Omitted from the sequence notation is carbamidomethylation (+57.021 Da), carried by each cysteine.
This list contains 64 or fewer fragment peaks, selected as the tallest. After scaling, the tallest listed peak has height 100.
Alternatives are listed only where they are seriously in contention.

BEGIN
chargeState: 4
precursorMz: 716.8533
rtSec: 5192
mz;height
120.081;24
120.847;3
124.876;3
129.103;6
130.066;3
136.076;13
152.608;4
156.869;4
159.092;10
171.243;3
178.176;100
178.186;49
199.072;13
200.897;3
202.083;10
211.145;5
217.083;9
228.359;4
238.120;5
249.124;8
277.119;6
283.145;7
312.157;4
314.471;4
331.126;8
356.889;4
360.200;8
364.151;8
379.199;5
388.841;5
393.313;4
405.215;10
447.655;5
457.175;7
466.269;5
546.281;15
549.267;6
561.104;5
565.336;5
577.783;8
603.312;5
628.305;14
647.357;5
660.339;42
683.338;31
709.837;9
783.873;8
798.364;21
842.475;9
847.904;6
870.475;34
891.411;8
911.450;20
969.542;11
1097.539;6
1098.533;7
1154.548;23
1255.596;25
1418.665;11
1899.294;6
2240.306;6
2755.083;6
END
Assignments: 360.200 (y3) | 546.281 (y4) | 683.338 (y5) | 798.364 (y6) | 911.450 (y7) | 1097.539 (y8) | 549.267 (y8²⁺) | 1154.548 (y9) | 577.783 (y9²⁺) | 1255.596 (y10) | 628.305 (y10²⁺) | 1418.665 (y11) | 709.837 (y11²⁺) | 847.904 (y13²⁺) | 891.411 (y14²⁺) | 405.215 (b3) | 603.312 (b5) | 660.339 (b6) | 379.199 (b7²⁺) | 870.475 (b8) | 969.542 (b9) | 842.475 (a8) | 199.072 (internal SE-H2O) | 202.083 (internal NS) | 211.145 (internal PL) | 217.083 (internal SE) | 249.124 (internal FE-CO) | 277.119 (internal FE) | 331.126 (internal NSE) | 364.151 (internal SEF) | 466.269 (internal PTGPL) | 565.336 (internal PTGPLV) | 120.081 (imm. F) | 136.076 (imm. Y) | 159.092 (imm. W) | 1098.533 (y8+i)
Matches: {"KFEPTGPLVNSEFYTGWLDHWGQR": "99%"}
Elemental formula: C134H186N34O37 | Calculated monoisotopic mass: 2863.3718 Da | Precursor mass error: +4.3 ppm | Matched intensity: 64% | Backbone bonds with an ion: 17 of 23 | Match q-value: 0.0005 | From protein: Beta-galactosidase (GLB1, Q58D55)

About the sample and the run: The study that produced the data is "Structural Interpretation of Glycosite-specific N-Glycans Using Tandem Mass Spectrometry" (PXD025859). Proteins were subjected to digestion with trypsin. Tandem mass spectra were obtained on Orbitrap Fusion Lumos by means of HCD fragmentation.